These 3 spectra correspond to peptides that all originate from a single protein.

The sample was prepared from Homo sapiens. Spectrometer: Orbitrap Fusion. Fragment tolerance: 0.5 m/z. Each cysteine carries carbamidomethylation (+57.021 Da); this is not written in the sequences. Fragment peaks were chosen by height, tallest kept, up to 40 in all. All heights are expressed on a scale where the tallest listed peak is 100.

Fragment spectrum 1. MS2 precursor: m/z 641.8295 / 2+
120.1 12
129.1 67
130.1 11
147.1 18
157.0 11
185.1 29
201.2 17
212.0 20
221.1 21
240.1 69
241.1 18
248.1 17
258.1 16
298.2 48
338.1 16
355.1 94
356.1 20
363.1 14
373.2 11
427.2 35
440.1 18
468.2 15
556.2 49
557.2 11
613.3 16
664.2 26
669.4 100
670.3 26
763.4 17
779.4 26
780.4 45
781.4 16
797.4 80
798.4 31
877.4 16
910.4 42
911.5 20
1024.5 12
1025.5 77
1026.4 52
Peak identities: 185.1 is y1+, 298.2 is y2+, 427.2 is y3+, 556.2 is y4+, 669.4 is y5+, 797.4 is y6+, 910.4 is y7+, 1025.5 is y8+, 258.1 is b2+, 373.2 is b3+, 779.4 is y6-H2O+, 780.4 is y6-NH3+, 240.1 is b2-H2O+, 355.1 is b3-H2O+, 468.2 is b4-H2O+, 557.2 is y4+ 13C, 670.3 is y5+ 13C, 781.4 is y6-NH3+ 13C, 798.4 is y6+ 13C, 911.5 is y7+ 13C, 1026.4 is y8+ 13C
Leading candidate: EQDLQLEELR(+10.01) (prob. 99%)

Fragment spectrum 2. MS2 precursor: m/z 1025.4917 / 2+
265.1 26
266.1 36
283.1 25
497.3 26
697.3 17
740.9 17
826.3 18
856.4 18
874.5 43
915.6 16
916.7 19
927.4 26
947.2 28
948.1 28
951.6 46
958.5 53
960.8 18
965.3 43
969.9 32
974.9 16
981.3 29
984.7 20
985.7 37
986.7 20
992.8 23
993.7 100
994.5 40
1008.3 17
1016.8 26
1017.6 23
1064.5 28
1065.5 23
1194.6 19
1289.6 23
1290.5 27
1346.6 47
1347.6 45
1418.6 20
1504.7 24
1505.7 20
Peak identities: 283.1 is y2+, 497.3 is y4+, 697.3 is y6+, 826.3 is y7+, 927.4 is y8+, 1064.5 is y9+, 1289.6 is y11+, 1346.6 is y12+, 1504.7 is y14+, 265.1 is y2-H2O+, 266.1 is y2-NH3+, 1016.8 is parent-H2O++, 1065.5 is y9+ 13C, 1347.6 is y12+ 13C, 1505.7 is y14+ 13C
Leading candidate: GVM(+15.99)GGQSAGPQHTEAETIQK(+8.01) (prob. 99%)

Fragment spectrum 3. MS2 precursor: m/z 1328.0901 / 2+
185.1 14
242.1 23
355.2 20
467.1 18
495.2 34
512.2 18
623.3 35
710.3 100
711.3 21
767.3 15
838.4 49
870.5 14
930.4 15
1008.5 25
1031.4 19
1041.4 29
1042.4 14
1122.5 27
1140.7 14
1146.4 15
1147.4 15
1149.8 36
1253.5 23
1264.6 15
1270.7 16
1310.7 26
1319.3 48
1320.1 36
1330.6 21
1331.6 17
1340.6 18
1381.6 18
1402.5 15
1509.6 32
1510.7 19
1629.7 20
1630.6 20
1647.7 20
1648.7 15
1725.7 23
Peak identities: 185.1 is y1+, 242.1 is y2+, 355.2 is y3+, 710.3 is y6+, 838.4 is y7+, 1008.5 is y9+, 1122.5 is y10+, 1253.5 is y11+, 1381.6 is y12+, 1509.6 is y14+, 1725.7 is y16+, 1149.8 is y21++, 1270.7 is y23++, 495.2 is b4+, 623.3 is b5+, 767.3 is b7+, 930.4 is b8+, 1146.4 is b10+, 1402.5 is b13+, 1647.7 is b15+, 1140.7 is y21-H2O++, 1629.7 is b15-H2O+, 467.1 is a4+, 1319.3 is parent-H2O++, 711.3 is y6+ 13C, 1510.7 is y14+ 13C, 1630.6 is b15-H2O+ 13C, 1648.7 is b15+ 13C
Leading candidate: DNQHQGSYSEGAQMNGIQPEEIGR(+10.01) (prob. 99%)

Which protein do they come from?
General vesicular transport factor p115 (USO1, O60763).

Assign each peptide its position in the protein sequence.
GVMGGQSAGPQHTEAETIQK (6-25), EQDLQLEELR (661-670), DNQHQGSYSEGAQMNGIQPEEIGR (711-734).

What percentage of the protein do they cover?
They account for 54 of the protein's 962 residues (6%).